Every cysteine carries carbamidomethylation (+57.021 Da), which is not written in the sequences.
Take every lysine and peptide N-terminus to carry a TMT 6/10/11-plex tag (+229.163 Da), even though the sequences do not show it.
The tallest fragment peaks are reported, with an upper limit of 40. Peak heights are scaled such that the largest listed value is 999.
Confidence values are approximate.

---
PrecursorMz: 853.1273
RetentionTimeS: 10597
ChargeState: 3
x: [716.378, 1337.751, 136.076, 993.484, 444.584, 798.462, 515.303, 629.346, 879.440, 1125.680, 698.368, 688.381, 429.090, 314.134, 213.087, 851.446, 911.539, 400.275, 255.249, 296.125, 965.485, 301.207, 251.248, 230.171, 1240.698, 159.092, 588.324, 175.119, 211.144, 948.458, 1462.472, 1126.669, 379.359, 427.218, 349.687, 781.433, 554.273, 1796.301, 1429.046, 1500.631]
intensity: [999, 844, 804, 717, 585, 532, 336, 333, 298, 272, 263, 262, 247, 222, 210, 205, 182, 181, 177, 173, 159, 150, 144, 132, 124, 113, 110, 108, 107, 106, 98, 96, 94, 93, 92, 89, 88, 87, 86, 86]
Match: AVDNSYNVQPDTILPIWNLR, high
Modifications: only the fixed ones | Calculated monoisotopic mass: 2556.3539 Da | Intensity explained: 80% | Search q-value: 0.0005 | Protein match: Sulfite oxidase (A0A3Q2DM92) | Taxon: Cyprinodon variegatus | Measured neutral mass: 2556.360 Da | Residues whose order the peaks leave open: V8-Q9, T12-I13, P15-I16, W17-L19
Peaks accounted for: 136.076: imm. Y, 159.092: imm. W, 175.119: y1, 211.144: int LP, 213.087: int PD, 230.171: tag ion, 296.125: int PDT-18, 301.207: b1, 314.134: int PDT, 400.275: b2, 427.218: int PDTI, 515.303: b3, 588.324: y4, 629.346: b4, 688.381: a5, 698.368: b5-18, 716.378: b5, 781.433: y6-17, 798.462: y6, 851.446: a6, 879.440: b6, 911.539: y7, 965.485: a7, 993.484: b7, 1125.680: y9, 1240.698: y10, 1337.751: y11

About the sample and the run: The sample is from Cyprinodon variegatus. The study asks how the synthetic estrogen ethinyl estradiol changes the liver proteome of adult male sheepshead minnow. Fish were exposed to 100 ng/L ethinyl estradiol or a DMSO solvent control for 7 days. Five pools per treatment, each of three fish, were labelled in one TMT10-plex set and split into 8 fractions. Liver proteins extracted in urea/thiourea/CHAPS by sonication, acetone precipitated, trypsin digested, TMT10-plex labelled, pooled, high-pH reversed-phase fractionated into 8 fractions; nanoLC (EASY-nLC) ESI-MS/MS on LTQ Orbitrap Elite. The sample: run type: fraction series; material: liver; sex: male; TMT mix: 5 ethinyl estradiol 100 ng/L pools and 5 solvent control (DMSO) pools; time: 7 days exposure. Digestion of the proteins employed trypsin. The peptides were measured on LTQ Orbitrap Elite.